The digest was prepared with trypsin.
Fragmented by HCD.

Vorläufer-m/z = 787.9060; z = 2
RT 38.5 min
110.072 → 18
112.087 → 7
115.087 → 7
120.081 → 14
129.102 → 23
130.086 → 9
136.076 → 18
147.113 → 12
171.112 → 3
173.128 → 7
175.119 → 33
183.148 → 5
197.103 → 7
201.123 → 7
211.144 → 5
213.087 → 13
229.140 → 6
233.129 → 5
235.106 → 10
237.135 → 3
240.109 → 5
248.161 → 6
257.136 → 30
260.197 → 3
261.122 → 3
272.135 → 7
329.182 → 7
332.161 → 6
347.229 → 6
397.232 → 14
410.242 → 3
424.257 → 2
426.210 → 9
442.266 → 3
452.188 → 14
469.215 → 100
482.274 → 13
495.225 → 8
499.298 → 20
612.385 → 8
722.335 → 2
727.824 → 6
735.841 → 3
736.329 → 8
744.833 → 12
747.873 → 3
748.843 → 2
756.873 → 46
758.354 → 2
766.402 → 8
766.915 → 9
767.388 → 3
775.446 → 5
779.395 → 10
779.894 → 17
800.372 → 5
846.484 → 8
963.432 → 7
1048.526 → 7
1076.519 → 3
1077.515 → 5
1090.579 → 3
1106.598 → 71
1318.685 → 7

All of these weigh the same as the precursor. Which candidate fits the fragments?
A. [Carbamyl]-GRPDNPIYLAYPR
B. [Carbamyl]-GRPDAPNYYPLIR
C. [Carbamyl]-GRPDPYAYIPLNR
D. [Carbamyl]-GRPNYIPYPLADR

[Carbamyl]-GRPDPYAYIPLNR, listed as C. Matched ions (b and y): 5 for A, 5 for B, 12 for C and 3 for D.

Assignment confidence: high, 99%
Assignments:
469.215: b4
1106.598: y9
175.119: y1
257.136: b2
499.298: y4
136.076: immonium Y
779.894: precursor-NH3^2 iso1
452.188: b4-NH3
213.087: int. PD
482.274: y4-NH3
779.395: precursor-NH3^2
235.106: int. YA
846.484: y7
495.225: int. PYAY
612.385: y5
1318.685: y11
112.087: immonium R-NH3
272.135: y2-NH3
963.432: b8
1048.526: a9
332.161: int. PYA
229.140: a2
775.446: y6
233.129: int. PY-CO
800.372: b7
240.109: b2-NH3
211.144: int. IP
183.148: int. IP-CO
261.122: int. PY
1076.519: b9